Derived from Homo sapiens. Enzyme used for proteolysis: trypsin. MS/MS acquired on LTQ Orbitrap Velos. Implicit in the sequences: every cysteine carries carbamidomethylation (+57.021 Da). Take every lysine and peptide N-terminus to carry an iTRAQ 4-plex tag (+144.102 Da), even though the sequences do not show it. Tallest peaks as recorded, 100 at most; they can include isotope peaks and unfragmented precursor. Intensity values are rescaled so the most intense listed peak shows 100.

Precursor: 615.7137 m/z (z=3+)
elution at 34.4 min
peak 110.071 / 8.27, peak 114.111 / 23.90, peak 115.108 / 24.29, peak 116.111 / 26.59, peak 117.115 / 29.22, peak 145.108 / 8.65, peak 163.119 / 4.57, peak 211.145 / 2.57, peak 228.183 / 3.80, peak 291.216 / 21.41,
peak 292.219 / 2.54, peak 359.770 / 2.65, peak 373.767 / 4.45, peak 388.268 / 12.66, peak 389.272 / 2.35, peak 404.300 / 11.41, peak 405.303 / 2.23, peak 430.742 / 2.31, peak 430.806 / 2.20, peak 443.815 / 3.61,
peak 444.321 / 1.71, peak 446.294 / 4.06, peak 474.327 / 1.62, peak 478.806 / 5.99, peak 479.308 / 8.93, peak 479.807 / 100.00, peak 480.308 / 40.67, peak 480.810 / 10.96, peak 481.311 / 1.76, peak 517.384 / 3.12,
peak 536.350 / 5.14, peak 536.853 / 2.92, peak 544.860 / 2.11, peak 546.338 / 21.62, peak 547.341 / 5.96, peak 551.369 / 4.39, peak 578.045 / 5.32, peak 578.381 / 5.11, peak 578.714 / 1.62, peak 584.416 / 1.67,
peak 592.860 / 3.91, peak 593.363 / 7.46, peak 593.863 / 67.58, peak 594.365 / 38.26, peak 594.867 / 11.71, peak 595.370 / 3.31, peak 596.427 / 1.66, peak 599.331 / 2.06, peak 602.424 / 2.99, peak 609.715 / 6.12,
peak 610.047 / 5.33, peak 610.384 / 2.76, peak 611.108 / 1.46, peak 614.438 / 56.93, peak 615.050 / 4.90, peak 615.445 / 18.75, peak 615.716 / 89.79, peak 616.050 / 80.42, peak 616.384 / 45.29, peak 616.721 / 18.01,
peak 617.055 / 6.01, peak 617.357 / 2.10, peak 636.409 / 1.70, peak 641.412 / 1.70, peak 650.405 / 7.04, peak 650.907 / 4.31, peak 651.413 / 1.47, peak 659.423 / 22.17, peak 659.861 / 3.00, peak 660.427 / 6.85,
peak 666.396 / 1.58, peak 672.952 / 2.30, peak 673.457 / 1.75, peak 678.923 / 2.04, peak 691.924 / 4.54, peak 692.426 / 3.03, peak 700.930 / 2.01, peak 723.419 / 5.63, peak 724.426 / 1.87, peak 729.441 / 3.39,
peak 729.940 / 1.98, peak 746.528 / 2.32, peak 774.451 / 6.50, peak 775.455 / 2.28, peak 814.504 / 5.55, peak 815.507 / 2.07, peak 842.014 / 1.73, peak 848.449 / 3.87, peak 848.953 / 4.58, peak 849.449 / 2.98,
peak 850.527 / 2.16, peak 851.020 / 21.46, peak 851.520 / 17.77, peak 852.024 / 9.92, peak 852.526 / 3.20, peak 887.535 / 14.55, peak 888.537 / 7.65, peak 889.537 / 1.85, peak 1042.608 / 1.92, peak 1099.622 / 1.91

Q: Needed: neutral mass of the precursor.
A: The calculation (m/z − 1.00728) × 3 returns 1844.119 Da.

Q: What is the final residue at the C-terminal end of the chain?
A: Lysine, i.e. K.

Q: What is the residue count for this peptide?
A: 12 residues long.

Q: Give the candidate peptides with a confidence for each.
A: GKKPDIDITGPK
Assignment confidence: secure

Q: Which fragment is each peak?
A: y1 = 291.216 | y2 = 388.268 | y4 = 546.338 | y5 = 659.423 | y6 = 774.451 | y7 = 887.535 | y9 = 1099.622 | b2 = 474.327 | b3 = 746.528 | b3++ = 373.767 | b5++ = 479.807 | b6++ = 536.350 | b7++ = 593.863 | b8++ = 650.405 | b9++ = 700.930 | b10++ = 729.441 | y5-H2O = 641.412 | b9-H2O++ = 691.924 | precursor-H2O+++ = 609.715 | precursor+++ = 615.716 | intact tag = 145.108 | reporter = 114.111 | reporter = 115.108 | reporter = 116.111 | reporter = 117.115 | y1 isotope = 292.219 | y2 isotope = 389.272 | b5++ isotope = 480.308 | b5++ 2nd isotope = 480.810 | b5++ 3rd isotope = 481.311 | b6++ isotope = 536.853 | y4 isotope = 547.341 | b7++ isotope = 594.365 | b7++ 2nd isotope = 594.867 | b7++ 3rd isotope = 595.370 | precursor-H2O+++ isotope = 610.047 | precursor-H2O+++ 2nd isotope = 610.384 | precursor+++ isotope = 616.050 | precursor+++ 2nd isotope = 616.384 | precursor+++ 3rd isotope = 616.721 | b8++ isotope = 650.907 | b8++ 2nd isotope = 651.413 | y5 isotope = 660.427 | b9-H2O++ isotope = 692.426 | b10++ isotope = 729.940 | y6 isotope = 775.455 | y7 isotope = 888.537 | y7 2nd isotope = 889.537

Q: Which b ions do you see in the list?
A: b2, b3, b5, b6, b7, b8, b9 and b10.

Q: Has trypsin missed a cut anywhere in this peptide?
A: The sequence shows 1: after K2.

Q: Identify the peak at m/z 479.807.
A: m/z 479.807 = b5++; the first 5 residues (GKKPD), charge 2+.